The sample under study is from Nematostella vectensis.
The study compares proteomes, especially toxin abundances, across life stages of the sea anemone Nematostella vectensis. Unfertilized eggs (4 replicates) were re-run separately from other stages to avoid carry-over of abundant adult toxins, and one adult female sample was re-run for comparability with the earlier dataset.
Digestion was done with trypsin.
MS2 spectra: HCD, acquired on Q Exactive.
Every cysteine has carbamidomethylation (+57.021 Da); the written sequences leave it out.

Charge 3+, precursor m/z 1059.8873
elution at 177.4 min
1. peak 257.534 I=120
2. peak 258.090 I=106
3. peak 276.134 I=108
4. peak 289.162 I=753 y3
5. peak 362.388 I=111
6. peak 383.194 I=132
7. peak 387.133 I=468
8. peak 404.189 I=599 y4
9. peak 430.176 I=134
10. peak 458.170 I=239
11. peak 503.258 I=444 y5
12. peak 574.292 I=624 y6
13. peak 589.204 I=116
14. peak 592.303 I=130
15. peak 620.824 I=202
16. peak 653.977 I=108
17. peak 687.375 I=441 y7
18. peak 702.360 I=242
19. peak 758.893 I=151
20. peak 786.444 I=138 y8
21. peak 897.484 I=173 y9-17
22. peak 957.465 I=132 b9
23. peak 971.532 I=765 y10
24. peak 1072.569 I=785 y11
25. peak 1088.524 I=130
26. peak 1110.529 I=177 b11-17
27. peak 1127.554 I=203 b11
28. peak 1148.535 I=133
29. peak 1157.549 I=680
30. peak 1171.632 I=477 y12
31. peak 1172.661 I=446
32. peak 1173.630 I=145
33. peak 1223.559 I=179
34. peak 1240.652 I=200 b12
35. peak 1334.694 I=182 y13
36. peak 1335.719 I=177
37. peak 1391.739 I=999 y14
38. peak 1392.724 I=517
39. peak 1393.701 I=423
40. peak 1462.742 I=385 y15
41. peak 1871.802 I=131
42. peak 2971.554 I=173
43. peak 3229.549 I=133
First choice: QGELADITEAVLYLAQAGYVTGQVLAVDGGR
Assignment confidence: high
Modifications: none | Molecular formula: C140H225N37O47 | Calculated monoisotopic mass: 3176.6354 Da | Backbone bonds with an ion: 15 of 30 | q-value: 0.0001 | Source protein: Pteridine reductase (NEMVEDRAFT_v1g203195, A7RWI1) | Position in protein: 526-556 | Protein's organism: Nematostella vectensis